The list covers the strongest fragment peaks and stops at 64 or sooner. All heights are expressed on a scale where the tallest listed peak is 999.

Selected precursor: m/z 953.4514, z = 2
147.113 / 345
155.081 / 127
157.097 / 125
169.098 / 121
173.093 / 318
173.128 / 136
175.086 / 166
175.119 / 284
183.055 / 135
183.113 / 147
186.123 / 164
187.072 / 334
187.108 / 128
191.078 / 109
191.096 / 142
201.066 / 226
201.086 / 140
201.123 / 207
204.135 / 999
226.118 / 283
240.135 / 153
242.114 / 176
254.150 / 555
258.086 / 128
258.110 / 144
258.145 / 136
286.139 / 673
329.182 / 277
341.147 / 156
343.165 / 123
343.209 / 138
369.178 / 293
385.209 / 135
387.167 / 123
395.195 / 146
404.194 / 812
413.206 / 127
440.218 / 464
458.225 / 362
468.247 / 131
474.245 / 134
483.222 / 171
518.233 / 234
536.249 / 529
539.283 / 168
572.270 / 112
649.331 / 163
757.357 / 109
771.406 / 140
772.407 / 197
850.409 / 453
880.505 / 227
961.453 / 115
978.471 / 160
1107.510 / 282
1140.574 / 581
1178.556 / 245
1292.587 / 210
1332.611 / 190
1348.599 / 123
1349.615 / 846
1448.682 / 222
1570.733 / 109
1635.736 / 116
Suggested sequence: ATVGEVGNAEQSNINW[Dioxidation]GK (probable, 90%)
Mods: dioxidation on W16; Chemical formula: C79H124N24O31; Theoretical neutral mass: 1904.8864 Da; Precursor error: +1.0 ppm; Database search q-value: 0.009; Measured neutral mass: 1904.888 Da; Order not fixed by the main ion series: A1-T2, V3-G4, S12-N13, N15-W16
Fragment assignments:
| m/z | ion |
|---|---|
| 147.11 | y1 |
| 155.08 | b2-H2O |
| 157.10 | internal-VG |
| 173.09 | b2 |
| 173.13 | internal-TV-CO |
| 183.11 | internal-TV-H2O |
| 186.12 | y2-H2O |
| 187.07 | internal-GE |
| 187.11 | y2-NH3 |
| 201.09 | internal-AE |
| 201.12 | internal-TV |
| 204.14 | y2 |
| 240.14 | internal-TVG-H2O |
| 254.15 | b3-H2O |
| 258.11 | internal-EQ |
| 258.15 | internal-TVG |
| 286.14 | internal-VGE |
| 329.18 | b4 |
| 343.17 | internal-GEVG |
| 385.21 | internal-VGEV |
| 404.19 | y3-H2O |
| 440.22 | b5-H2O |
| 458.23 | b5 |
| 536.25 | y4 |
| 539.28 | b6-H2O |
| 649.33 | y5 |
| 850.41 | y7 |
| 978.47 | y8 |
| 1107.51 | y9 |
| 1178.56 | y10 |
| 1292.59 | y11 |
| 1349.62 | y12 |
| 1448.68 | y13 |

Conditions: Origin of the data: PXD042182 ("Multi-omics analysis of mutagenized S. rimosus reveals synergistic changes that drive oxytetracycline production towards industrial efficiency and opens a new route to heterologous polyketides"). The analysed material came from Streptomyces rimosus subsp. rimosus. Sample details: material: cells. enzyme=trypsin. Tandem mass spectra were obtained on Q Exactive HF. Where isotope peaks gave a fragment's charge, it was converted to its singly charged m/z.